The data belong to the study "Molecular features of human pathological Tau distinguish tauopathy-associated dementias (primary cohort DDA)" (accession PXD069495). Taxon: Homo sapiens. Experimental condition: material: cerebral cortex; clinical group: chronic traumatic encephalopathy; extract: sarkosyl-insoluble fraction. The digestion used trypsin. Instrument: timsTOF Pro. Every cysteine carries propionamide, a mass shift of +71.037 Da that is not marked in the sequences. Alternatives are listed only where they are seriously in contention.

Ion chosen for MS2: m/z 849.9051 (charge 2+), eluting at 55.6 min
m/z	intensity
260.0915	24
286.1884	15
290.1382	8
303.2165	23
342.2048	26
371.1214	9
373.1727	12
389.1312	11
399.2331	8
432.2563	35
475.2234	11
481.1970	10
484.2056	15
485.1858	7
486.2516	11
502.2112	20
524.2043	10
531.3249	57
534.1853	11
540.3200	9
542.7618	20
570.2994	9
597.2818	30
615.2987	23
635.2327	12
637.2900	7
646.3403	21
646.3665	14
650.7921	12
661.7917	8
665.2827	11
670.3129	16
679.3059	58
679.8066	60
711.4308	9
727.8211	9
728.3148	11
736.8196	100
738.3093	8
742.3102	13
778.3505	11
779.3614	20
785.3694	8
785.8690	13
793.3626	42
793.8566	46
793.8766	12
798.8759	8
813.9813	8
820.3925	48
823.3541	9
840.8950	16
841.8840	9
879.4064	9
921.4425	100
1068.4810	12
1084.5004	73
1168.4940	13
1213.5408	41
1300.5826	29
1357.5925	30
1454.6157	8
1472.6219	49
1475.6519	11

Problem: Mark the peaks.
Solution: 303.2165 y2; 432.2563 y3; 531.3249 y4; 646.3403 y5; 820.3925 y6; 921.4425 y7; 1084.5004 y8; 542.7618 y8^2; 1213.5408 y9; 1300.5826 y10; 650.7921 y10^2; 1357.5925 y11; 679.3059 y11^2; 1472.6219 y12; 736.8196 y12^2; 793.3626 y13^2; 342.2048 b3; 486.2516 b5; 615.2987 b6; 778.3505 b7; 879.4064 b8; 1168.4940 b10; 286.1884 y2-NH3; 670.3129 y11-H2O^2; 1454.6157 y12-H2O; 727.8211 y12-H2O^2; 728.3148 y12-NH3^2; 597.2818 b6-H2O; 840.8950 p-H2O^2; 373.1727 internal-LDGS; 389.1312 internal-DGSE; 679.8066 y11^2+i

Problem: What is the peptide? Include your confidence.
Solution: {"LLDGSEYTCDVEKR": 0.99}

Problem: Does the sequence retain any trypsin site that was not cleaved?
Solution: Uncut after K13; total 1.

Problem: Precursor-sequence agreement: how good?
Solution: We calculate m/z 849.9038, so the error is +1.5 ppm.